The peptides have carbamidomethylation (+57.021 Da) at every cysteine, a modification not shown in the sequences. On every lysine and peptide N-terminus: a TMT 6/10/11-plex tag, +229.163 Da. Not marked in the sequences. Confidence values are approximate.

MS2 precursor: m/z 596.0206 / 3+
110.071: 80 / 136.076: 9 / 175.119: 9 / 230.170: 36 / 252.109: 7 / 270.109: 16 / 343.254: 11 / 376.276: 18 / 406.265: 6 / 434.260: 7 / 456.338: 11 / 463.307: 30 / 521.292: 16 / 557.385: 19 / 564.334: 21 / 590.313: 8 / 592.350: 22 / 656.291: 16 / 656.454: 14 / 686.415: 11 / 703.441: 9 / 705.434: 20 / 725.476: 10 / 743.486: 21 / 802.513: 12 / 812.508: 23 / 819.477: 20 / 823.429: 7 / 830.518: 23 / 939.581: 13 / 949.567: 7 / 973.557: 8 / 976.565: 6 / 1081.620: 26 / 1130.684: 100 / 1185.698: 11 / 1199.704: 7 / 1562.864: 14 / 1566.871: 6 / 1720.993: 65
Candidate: LLTVSSHNLESK 0.99
Modifications: only the fixed ones; Formula: C73[13C]8H138N18[15N]2O24; Theoretical neutral mass: 1785.0402 Da; Precursor mass error: -0.1 ppm; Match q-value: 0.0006; Protein's organism: Homo sapiens; Neutral mass: 1785.040 Da
Annotation:
110.071: 80 = immonium H / 136.076: 9 = ? / 175.119: 9 = ? / 230.170: 36 = cleaved tag / 252.109: 7 = int HN / 270.109: 16 = ? / 343.254: 11 = b1 / 376.276: 18 = y1 / 406.265: 6 = ? / 434.260: 7 = ? / 456.338: 11 = b2 / 463.307: 30 = y2 / 521.292: 16 = ? / 557.385: 19 = b3 / 564.334: 21 = ? / 590.313: 8 = ? / 592.350: 22 = y3 / 656.291: 16 = ? / 656.454: 14 = b4 / 686.415: 11 = ? / 703.441: 9 = ? / 705.434: 20 = y4 / 725.476: 10 = b5-H2O / 743.486: 21 = b5 / 802.513: 12 = ? / 812.508: 23 = b6-H2O / 819.477: 20 = y5 / 823.429: 7 = ? / 830.518: 23 = b6 / 939.581: 13 = ? / 949.567: 7 = b7-H2O / 973.557: 8 = ? / 976.565: 6 = ? / 1081.620: 26 = b8 / 1130.684: 100 = ? / 1185.698: 11 = ? / 1199.704: 7 = ? / 1562.864: 14 = ? / 1566.871: 6 = ? / 1720.993: 65 = ?

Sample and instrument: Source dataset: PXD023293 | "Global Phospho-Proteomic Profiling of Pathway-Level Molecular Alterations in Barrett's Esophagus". Species of origin: Homo sapiens. Experimental condition: material: esophageal biopsy; multiplexed: Barrett's esophagus, paired adjacent normal and non-Barrett's control biopsies. Enzymatic digestion was performed using trypsin. Acquisition was done on Q Exactive HF-X. Charge deconvolution was applied to those fragments whose charge was readable.